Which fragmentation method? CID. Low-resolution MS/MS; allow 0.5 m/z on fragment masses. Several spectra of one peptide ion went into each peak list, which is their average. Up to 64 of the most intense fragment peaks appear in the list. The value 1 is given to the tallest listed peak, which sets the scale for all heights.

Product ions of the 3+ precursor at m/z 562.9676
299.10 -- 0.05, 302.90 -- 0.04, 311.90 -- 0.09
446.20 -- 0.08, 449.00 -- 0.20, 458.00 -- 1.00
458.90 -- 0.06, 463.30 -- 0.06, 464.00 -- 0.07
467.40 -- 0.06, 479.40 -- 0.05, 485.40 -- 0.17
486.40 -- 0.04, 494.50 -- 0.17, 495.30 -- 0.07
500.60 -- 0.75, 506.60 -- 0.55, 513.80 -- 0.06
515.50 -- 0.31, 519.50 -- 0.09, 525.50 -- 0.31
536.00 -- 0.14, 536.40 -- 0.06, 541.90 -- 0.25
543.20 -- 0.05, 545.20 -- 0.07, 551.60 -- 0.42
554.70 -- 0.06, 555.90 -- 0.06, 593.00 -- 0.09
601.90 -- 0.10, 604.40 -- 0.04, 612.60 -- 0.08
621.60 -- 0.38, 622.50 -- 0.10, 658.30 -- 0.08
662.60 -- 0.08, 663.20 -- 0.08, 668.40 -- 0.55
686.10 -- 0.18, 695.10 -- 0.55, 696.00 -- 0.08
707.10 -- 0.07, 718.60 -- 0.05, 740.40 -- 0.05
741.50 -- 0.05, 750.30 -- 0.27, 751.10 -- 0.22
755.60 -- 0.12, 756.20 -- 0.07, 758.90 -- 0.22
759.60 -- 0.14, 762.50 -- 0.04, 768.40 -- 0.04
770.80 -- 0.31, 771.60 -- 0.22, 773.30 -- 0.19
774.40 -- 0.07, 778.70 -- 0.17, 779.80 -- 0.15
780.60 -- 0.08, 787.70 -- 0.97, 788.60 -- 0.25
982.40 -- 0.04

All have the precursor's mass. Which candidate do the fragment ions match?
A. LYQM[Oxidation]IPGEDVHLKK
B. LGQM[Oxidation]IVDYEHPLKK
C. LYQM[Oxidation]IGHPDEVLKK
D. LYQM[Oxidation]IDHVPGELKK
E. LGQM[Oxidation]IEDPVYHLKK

B. b and y ions matched to peaks: 6 for A, 17 for B, 4 for C, 5 for D and 10 for E.

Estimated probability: 99%
Assigned peaks: 485.40 [y4] | 311.90 [y5++] | 458.00 [y7++] | 515.50 [y8++] | 621.60 [y10++] | 695.10 [y11++] | 758.90 [y12++] | 787.70 [y13++] | 525.50 [y13+++] | 299.10 [b3] | 446.20 [b4] | 658.30 [b6] | 773.30 [b7] | 601.90 [b10++] | 770.80 [b13++] | 604.40 [y5-H2O] | 486.40 [y4 13C] | 774.40 [b7 13C]